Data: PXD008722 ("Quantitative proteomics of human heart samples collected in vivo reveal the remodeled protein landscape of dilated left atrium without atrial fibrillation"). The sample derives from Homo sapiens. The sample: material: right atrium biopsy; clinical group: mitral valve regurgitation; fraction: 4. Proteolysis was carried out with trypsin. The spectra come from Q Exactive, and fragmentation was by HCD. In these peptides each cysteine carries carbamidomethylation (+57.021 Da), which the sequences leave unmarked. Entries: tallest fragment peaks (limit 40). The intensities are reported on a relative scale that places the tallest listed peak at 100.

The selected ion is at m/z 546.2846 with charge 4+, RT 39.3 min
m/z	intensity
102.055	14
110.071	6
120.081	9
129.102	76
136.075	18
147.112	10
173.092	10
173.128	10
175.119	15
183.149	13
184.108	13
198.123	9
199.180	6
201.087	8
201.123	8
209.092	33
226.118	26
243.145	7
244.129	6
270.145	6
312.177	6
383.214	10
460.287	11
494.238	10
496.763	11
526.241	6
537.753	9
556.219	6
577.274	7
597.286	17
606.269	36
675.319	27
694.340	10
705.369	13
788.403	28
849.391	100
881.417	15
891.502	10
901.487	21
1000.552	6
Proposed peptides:
1. EEVKEPPGTNTVILEYAHR: 90%
Modifications: none
Molecular formula: C96H152N26O32
Calculated monoisotopic mass: 2181.1066 Da
Intensity explained: 45%
Bond coverage: 7 of 18
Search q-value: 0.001
Protein match: Small membrane A-kinase anchor protein (C2orf88, Q9BSF0)
Neutral mass: 2181.109 Da
Fragment ions: 849.391 [b8-NH3]; 788.403 [y6]; 675.319 [y5]; 901.487 [y7]; 136.075 [Y immonium]; 597.286 [b5-H2O]; 175.119 [y1]; 102.055 [a1]; 694.340 [b6-H2O]; 173.128 [int. TV-CO]; 383.214 [y3]; 201.123 [int. TV]; 110.071 [H immonium]; 312.177 [y2]; 1000.552 [y8]